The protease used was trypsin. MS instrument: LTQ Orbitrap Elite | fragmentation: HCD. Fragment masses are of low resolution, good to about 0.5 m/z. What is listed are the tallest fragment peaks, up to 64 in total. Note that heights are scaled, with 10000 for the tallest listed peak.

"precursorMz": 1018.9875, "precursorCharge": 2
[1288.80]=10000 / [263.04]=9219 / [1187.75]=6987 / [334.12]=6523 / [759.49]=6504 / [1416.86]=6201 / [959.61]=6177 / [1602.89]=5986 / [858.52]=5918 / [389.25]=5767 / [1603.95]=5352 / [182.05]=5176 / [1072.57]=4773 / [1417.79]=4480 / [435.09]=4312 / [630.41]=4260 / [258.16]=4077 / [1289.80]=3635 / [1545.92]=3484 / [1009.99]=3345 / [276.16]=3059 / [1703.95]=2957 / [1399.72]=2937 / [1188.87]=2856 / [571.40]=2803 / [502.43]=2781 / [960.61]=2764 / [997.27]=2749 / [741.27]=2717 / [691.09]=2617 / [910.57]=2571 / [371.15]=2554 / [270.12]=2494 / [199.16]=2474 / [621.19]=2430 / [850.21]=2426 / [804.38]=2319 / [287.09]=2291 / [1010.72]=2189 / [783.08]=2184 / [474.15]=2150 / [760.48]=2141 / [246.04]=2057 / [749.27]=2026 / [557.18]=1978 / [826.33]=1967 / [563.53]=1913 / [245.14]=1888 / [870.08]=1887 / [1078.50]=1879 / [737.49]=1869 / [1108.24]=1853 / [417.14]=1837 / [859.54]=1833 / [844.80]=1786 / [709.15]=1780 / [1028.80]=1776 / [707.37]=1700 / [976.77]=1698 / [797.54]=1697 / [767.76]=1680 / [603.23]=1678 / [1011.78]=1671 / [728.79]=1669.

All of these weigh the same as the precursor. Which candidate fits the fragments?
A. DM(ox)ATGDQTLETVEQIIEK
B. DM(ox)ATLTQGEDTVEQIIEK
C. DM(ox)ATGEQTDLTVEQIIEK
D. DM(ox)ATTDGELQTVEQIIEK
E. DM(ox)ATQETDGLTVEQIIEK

Answer: C
Per candidate, the matched b and y ions number 14 for A, 13 for B, 22 for C, 13 for D and 16 for E.

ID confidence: high, 99%
Fragment annotation: 276.16 (y2), 389.25 (y3), 502.43 (y4), 630.41 (y5), 759.49 (y6), 858.52 (y7), 959.61 (y8), 1072.57 (y9), 1187.75 (y10), 1288.80 (y11), 1416.86 (y12), 709.15 (y12^2+), 1545.92 (y13), 1602.89 (y14), 1703.95 (y15), 263.04 (b2), 334.12 (b3), 435.09 (b4), 621.19 (b6), 749.27 (b7), 1078.50 (b10), 258.16 (y2-H2O), 1399.72 (y12-NH3), 245.14 (b2-H2O), 246.04 (b2-NH3), 417.14 (b4-H2O), 474.15 (b5-H2O), 603.23 (b6-H2O), 1009.99 (parent-H2O^2+), 760.48 (y6 iso1), 859.54 (y7 iso1), 960.61 (y8 iso1), 1188.87 (y10 iso1), 1289.80 (y11 iso1), 1417.79 (y12 iso1), 1603.95 (y14 iso1)